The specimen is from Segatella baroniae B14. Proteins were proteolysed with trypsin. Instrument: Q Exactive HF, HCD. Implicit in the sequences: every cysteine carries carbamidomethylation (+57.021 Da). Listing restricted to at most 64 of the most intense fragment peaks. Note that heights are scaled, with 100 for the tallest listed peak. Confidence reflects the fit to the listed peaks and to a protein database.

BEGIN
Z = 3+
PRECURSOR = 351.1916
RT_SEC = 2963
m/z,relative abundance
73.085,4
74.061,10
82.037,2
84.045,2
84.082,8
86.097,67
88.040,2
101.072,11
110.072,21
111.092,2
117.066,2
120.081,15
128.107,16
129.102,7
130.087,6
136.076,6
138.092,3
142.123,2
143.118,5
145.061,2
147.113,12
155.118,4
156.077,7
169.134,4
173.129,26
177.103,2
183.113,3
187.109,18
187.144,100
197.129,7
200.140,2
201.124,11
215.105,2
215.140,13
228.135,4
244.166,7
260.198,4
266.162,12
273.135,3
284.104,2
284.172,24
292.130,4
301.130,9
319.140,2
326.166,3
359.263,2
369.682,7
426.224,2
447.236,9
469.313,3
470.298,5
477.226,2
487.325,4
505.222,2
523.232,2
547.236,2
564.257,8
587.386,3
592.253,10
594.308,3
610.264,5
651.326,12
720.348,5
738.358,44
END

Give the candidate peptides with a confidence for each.
1) VTLSGFYHK (secure, 99%)

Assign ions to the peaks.
147.113  y1 +K
74.061  y1²⁺
284.172  y2 +H
447.236  y3 +Y
594.308  y4 +F
651.326  y5 +G
326.166  y5²⁺
738.358  y6 +S
369.682  y6²⁺
426.224  y7²⁺ +L
201.124  b2 +VT
129.102  y1-H2O
130.087  y1-NH3
266.162  y2-H2O
720.348  y6-H2O
183.113  b2-H2O
173.129  a2
117.066  internal SG-CO
145.061  internal SG
187.144  internal TL-CO
197.129  internal TL-H2O
215.140  internal TL
273.135  internal YH-CO
292.130  internal SGF
301.130  internal YH
505.222  internal GFYH
84.082  imm(K-NH3)
86.097  imm(L/I)
110.072  imm(H)
120.081  imm(F)
136.076  imm(Y)

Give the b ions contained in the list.
b2.

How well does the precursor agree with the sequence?
Since the calculated m/z is 351.1906, the error works out to +3.0 ppm.